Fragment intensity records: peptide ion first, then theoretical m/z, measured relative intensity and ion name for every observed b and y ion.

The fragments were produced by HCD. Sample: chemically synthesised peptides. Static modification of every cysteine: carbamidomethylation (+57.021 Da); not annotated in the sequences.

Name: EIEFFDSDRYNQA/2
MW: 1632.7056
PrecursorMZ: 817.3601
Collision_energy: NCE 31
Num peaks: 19
218.114 11 y_2
243.134 55 b_2
332.156 5 y_3
372.177 57 b_3
495.220 2 y_4
519.245 9 b_4
631.775 2 y_10(2+)
651.321 19 y_5
666.313 1 b_5
708.807 1 b_11(2+)
766.348 11 y_6
853.380 56 y_7
968.407 92 y_8
1115.475 100 y_9
1139.500 7 b_9
1262.544 66 y_10
1302.564 8 b_10
1391.586 40 y_11
1416.607 11 b_11

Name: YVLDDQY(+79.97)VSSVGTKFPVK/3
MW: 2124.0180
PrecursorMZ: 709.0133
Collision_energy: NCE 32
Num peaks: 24
147.113 29 y_1
246.181 4 y_2
263.139 90 b_2
343.234 67 y_3
388.737 9 y_7(2+)
481.787 6 y_9(2+)
490.302 36 y_4
525.303 9 y_10(2+)
574.837 5 y_11(2+)
618.397 6 y_5
696.352 14 y_12(2+)
719.445 12 y_6
734.336 6 b_6
760.381 18 y_13(2+)
776.466 98 y_7
817.895 36 y_14(2+)
875.408 61 y_15(2+)
931.950 100 y_16(2+)
962.567 26 y_9
977.365 12 b_7
981.485 12 y_17(2+)
1049.599 61 y_10
1148.667 32 y_11
1391.697 10 y_12

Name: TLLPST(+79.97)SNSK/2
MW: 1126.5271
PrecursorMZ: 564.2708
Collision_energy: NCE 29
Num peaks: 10
147.113 6 y_1
215.139 100 b_2
234.145 2 y_2
328.223 10 b_3
348.188 2 y_3
400.663 42 y_7(2+)
435.220 7 y_4
457.205 24 y_8(2+)
800.319 93 y_7
913.403 23 y_8

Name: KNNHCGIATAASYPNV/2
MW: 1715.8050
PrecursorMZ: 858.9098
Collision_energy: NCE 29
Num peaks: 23
232.129 10 y_2
329.182 100 y_3
492.245 11 y_4
494.247 5 b_4
498.738 2 b_9(2+)
534.256 4 b_10(2+)
569.775 7 b_11(2+)
579.277 2 y_5
613.291 10 b_12(2+)
650.314 2 y_6
654.278 3 b_5
680.819 4 y_13(2+)
694.822 6 b_13(2+)
711.299 1 b_6
743.349 3 b_14(2+)
800.370 5 b_15(2+)
824.383 7 b_7
895.420 6 b_8
1067.505 4 b_10
1138.542 8 b_11
1225.574 6 b_12
1360.631 3 y_13
1388.638 22 b_13

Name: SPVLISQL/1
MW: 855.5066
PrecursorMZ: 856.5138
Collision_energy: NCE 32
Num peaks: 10
185.092 7 b_2
260.160 4 y_2
284.160 73 b_3
347.193 8 y_3
397.245 100 b_4
460.277 2 y_4
510.329 28 b_5
573.361 2 y_5
597.361 6 b_6
725.419 2 b_7

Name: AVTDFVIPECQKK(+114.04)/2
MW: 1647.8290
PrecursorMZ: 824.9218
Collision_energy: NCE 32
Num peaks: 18
171.113 9 b_2
272.160 3 b_3
387.187 7 b_4
389.251 7 y_2
452.221 2 y_6(2+)
517.309 2 y_3
534.256 17 b_5
633.324 10 b_6
677.340 9 y_4
746.408 2 b_7
789.403 3 y_12(2+)
806.383 4 y_5
903.435 100 y_6
1016.519 33 y_7
1115.588 10 y_8
1262.656 4 y_9
1377.683 3 y_10
1478.731 2 y_11

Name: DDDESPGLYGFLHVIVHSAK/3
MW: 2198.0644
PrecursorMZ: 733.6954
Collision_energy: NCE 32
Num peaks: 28
147.113 8 y_1
218.150 5 y_2
231.061 49 b_2
305.182 21 y_3
346.088 46 b_3
442.241 19 y_4
445.764 4 y_8(2+)
475.131 12 b_4
502.306 2 y_9(2+)
541.309 13 y_5
562.163 9 b_5
575.840 3 y_10(2+)
604.351 9 y_11(2+)
654.393 20 y_6
685.883 22 y_12(2+)
742.425 10 y_13(2+)
753.462 12 y_7
770.935 17 y_14(2+)
819.462 100 y_15(2+)
862.978 27 y_16(2+)
890.521 22 y_8
927.499 4 y_17(2+)
985.013 6 y_18(2+)
1003.605 12 y_9
1150.673 7 y_10
1207.695 21 y_11
1370.758 12 y_12
1540.863 2 y_14

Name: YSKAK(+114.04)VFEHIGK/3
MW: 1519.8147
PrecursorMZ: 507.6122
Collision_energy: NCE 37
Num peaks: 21
147.113 31 y_1
204.134 100 y_2
227.642 11 y_4(2+)
251.103 16 b_2
317.218 70 y_3
365.698 9 y_6(2+)
379.198 6 b_3
450.235 18 b_4
454.277 60 y_4
536.301 7 y_8(2+)
571.819 12 y_9(2+)
583.320 44 y_5
635.867 15 y_10(2+)
679.383 31 y_11(2+)
692.373 13 b_5
730.388 82 y_6
791.441 8 b_6
829.457 53 y_7
1067.552 8 b_8
1071.595 12 y_8
1142.632 20 y_9

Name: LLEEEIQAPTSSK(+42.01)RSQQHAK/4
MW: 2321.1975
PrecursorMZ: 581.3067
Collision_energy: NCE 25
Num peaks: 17
227.175 6 b_2
356.218 2 b_3
466.248 37 y_12(3+)
489.927 6 y_13(3+)
532.613 2 y_14(3+)
599.818 5 y_10(2+)
614.303 13 b_5
650.342 8 y_11(2+)
698.868 100 y_12(2+)
727.387 11 b_6
734.387 32 y_13(2+)
734.880 17 b_13(2+)
798.416 13 y_14(2+)
854.958 2 y_15(2+)
855.446 11 b_7
856.447 3 b_15(2+)
926.483 4 b_8